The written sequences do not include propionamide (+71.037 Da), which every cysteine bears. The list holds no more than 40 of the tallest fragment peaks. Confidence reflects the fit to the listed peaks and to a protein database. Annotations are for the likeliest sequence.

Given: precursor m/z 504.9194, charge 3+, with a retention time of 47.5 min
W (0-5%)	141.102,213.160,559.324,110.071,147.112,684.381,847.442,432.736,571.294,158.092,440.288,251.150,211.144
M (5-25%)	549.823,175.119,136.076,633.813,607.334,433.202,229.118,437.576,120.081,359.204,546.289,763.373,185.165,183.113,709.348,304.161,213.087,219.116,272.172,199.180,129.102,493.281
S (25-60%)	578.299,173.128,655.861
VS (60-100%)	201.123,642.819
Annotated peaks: y1 175.119, y2 304.161, y6 2+ 432.736, y9 2+ 578.299, y10 2+ 642.819, b2 229.118, y1-NH3 158.092, y4-NH3 571.294, y5-NH3 684.381, y6-NH3 847.442, y10-H2O 2+ 633.813, a2 201.123, immonium F 120.081, immonium Y 136.076
Plausible peptides: {"DLEGSFYLRQER": "fairly confident"}
PTMs: none
Calculated monoisotopic mass: 1511.7369 Da
Mass error: -0.3 ppm
Bond coverage: 5 of 11
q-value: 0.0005
Protein: Dimethylglycine dehydrogenase (DMGDH, F1MDJ6)
Location: 293-304
Neutral mass: 1511.736 Da
Order not fixed by the main ion series: D1-L2, G4-F6, Y7-Q10

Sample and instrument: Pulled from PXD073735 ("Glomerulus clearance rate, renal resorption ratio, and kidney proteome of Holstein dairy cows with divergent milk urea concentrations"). Sample origin: Bos taurus. Sample details: strain: German Holstein; material: kidney cortex and medulla; medium: total mixed ration, 15% crude protein. The proteins had been digested by trypsin. Spectra were acquired on Q Exactive HF.